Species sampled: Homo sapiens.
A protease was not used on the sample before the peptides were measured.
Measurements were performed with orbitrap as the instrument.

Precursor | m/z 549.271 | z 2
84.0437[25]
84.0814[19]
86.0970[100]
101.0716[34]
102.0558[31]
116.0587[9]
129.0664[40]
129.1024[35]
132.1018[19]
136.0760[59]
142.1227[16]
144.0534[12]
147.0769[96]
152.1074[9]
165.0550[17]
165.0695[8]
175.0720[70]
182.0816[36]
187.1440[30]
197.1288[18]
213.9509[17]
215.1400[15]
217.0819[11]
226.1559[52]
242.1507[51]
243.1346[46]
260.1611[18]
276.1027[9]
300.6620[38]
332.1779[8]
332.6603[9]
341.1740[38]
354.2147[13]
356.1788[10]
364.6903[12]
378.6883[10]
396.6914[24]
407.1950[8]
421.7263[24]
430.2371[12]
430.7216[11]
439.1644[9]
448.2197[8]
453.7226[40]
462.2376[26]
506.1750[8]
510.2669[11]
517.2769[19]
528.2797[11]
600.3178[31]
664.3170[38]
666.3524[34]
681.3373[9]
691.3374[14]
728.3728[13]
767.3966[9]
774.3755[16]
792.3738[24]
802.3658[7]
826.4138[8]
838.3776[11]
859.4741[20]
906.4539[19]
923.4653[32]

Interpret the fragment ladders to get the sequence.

With a charge of 2+, the precursor at m/z 549.271 amounts to 1096.527 Da as a neutral molecule.

The y series is read from the C-terminus and starts from water plus a proton (19.018):
y1 132.1018: +113.0840 = L/I
y2 260.1611: +128.0593 = Q
y3 407.1950: +147.0339 = M(+15.99)
y 826.4138: +419.2188 = a stretch that the mass alone does not identify
y 923.4653: +97.0515 = P
Subtract the last y ion from the whole peptide (MH+): 174.07 = a gap consistent with S + S

The b series is read from the N-terminus and starts from a proton (1.007):
b2 175.0720: +174.0647 = a gap, perhaps A + C, or S + S
b 528.2797: +353.2077 = a stretch that the mass alone does not identify
b 691.3374: +163.0577 = Y
b 838.3776: +147.0402 = M(+15.99)
How far from the last b ion to MH+ minus water? 241.15 = a gap, perhaps L/I + Q

Joining the ladders at b 528.2797 and y 826.4138: 256.15 = a gap, perhaps K + Q

What the steps support is <174.0647>P<256.15>YM[Oxidation]QL; they leave the rest open. L stands for leucine or isoleucine, which have the same mass.

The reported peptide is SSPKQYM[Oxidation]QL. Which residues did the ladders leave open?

SS weighs 174.064, for the gap of 174.0647.
KQ weighs 256.154, for the gap of 256.15.
Total: 1096.522 Da calculated, 1096.527 Da from the precursor.

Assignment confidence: 0.99
Fragment assignments:
86.0970 imm. L/I
147.0769 a(2)
175.0720 b(2)
136.0760 imm. Y
242.1507 y(2)-H2O
243.1346 y(2)-NH3
453.7226 y(7)-NH3++
664.3170 internal PKQYM[Oxidation]
101.0716 imm. Q
923.4653 y(7)
462.2376 y(7)++
84.0437 imm. Q-NH3
792.3738 internal PKQYM[Oxidation]Q
859.4741 y(7)-CH4SO
84.0814 imm. K-NH3
132.1018 y(1)
517.2769 internal PKQY
260.1611 y(2)
774.3755 b(7)-CH4SO
691.3374 b(6)
354.2147 internal PKQ
430.2371 y(7)-CH4SO++
510.2669 b(5)-H2O
528.2797 b(5)
838.3776 b(7)
439.1644 internal QYM[Oxidation]
826.4138 y(6)
407.1950 y(3)